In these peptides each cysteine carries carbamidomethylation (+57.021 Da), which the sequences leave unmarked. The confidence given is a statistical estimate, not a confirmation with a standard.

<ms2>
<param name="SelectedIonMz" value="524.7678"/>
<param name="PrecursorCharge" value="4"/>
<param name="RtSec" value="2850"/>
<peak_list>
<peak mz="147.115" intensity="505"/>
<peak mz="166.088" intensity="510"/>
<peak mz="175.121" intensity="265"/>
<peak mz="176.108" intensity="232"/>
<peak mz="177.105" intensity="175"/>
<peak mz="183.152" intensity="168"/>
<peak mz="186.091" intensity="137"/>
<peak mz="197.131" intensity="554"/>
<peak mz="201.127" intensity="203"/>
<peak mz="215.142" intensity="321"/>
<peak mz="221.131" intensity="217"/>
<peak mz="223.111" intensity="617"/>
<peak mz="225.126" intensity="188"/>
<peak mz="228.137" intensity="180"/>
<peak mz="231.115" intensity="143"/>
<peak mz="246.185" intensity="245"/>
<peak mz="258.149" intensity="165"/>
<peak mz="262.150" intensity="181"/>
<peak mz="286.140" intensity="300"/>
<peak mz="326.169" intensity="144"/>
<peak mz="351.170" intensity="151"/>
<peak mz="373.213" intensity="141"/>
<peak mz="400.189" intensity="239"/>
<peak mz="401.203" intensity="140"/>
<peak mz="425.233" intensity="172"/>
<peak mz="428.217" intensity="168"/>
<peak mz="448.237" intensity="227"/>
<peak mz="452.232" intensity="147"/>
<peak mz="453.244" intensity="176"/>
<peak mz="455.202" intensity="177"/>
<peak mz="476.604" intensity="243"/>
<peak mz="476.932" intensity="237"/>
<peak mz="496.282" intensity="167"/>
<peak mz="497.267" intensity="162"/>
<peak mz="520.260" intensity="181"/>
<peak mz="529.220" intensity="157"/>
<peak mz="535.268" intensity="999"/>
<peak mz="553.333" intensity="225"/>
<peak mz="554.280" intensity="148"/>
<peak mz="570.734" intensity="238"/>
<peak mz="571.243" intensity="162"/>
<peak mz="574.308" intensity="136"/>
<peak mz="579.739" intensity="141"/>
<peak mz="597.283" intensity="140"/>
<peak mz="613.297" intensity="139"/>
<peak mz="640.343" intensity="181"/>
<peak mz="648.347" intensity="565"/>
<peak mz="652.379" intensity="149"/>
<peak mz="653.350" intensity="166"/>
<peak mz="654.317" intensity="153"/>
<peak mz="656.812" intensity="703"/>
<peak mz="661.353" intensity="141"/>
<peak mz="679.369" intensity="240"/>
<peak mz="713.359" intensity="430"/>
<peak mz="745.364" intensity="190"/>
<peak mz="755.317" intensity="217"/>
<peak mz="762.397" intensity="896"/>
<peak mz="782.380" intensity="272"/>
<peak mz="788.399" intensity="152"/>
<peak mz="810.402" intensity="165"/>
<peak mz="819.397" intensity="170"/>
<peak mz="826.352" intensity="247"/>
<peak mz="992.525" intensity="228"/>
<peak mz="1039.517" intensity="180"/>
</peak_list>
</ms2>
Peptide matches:
1. ELGSANVISWNHHEFEVK - fairly high, 90%
Molecular formula: C94H138N26O29
Calculated mass: 2095.0123 Da
Mass error: +14.2 ppm
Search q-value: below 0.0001
Source protein: DnaJ homolog subfamily C member 13 (DNAJC13, O75165)
Residues: 800-817
Precursor neutral mass: 2095.042 Da
Explained peaks: {"y(1)": 147.12, "a(2)": 215.14, "b(2)-H2O": 225.13, "y(2)": 246.19, "internal-LGS": 258.15, "y(5)^2": 326.17, "y(8)^2": 520.26, "y(9)^2": 613.30, "b(7)-NH3": 654.32, "y(10)^2": 656.81, "y(11)^2": 713.36, "y(6)": 788.40, "b(10)-H2O": 1039.52}

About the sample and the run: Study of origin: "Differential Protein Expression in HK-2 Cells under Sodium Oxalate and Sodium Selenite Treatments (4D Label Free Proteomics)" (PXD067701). Sampled organism(s): Homo sapiens. Sample conditions: strain: HK-2; material: cells. The enzyme used for digestion was trypsin. Acquired on Q Exactive with HCD.